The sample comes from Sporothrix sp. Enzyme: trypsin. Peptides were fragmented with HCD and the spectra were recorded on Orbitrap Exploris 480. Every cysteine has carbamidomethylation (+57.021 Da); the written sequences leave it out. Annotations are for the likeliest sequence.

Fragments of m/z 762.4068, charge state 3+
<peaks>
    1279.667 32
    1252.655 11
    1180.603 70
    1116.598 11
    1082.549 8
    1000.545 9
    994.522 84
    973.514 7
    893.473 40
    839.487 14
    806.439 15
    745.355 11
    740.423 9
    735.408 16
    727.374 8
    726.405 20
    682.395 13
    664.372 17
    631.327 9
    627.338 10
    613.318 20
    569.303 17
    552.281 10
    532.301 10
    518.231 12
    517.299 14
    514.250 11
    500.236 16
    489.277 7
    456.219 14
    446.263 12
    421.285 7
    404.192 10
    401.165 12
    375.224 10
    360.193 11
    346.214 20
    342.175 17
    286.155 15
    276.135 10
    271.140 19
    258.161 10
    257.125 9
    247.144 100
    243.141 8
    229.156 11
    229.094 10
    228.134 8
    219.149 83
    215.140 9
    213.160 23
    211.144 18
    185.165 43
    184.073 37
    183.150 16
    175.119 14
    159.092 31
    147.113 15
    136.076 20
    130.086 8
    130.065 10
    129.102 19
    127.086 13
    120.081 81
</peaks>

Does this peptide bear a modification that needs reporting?
None.

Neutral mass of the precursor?
2284.199 Da, found by subtracting 1.00728 from the m/z and multiplying the difference by 3.

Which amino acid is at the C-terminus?
Lysine, symbol K.

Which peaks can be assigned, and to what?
{"y1 +K": 147.113, "y3 +LD": 375.224, "y4 +A": 446.263, "y5 +A": 517.299, "y6 +F": 664.372, "y7 +A": 735.408, "y8 +A": 806.439, "y10 +TS": 994.522, "y11 +W": 1180.603, "y12 +V": 1279.667, "b9": 893.473, "y1-H2O": 129.102, "y1-NH3": 130.086, "y12-H2O²⁺": 631.327, "imm F": 120.081, "imm W": 159.092}

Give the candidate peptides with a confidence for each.
APGGHLGRFIVWTSAAFAALDK - 0.90

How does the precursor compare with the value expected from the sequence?
The calculated value is m/z 762.4112, and the resulting error is -5.7 ppm.

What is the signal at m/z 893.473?
For m/z 893.473, the assignment is b9: the first 9 residues (APGGHLGRF), charge 1+.

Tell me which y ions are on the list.
y1, y3, y4, y5, y6, y7, y8, y10, y11 and y12.